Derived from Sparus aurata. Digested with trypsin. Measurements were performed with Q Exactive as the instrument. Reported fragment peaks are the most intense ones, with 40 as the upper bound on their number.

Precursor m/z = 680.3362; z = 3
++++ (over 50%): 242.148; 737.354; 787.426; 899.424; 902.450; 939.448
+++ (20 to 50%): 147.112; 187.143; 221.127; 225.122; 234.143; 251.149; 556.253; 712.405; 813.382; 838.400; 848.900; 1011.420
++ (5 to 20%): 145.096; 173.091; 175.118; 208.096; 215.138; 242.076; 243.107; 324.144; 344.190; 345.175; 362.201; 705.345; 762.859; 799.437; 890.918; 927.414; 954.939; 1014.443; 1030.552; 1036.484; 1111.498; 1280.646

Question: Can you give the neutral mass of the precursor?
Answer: 2037.987 Da, found by subtracting 1.00728 from the m/z and multiplying the difference by 3.

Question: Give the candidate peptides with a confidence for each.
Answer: LQTATDESYKDPTNIQSK 99%

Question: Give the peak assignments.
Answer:
- 899.424: y16 2+
- 787.426: y7
- 242.148: b2
- 902.450: y8
- 225.122: b2-NH3
- 234.143: y2
- 813.382: y14 2+
- 848.900: y15 2+
- 147.112: y1
- 362.201: y3
- 1030.552: y9
- 1280.646: y11
- 173.091: y3-NH3 2+
- 954.939: y17-NH3 2+
- 345.175: y3-NH3
- 762.859: y13 2+
- 890.918: y16-NH3 2+
- 705.345: y12 2+
- 344.190: y3-H2O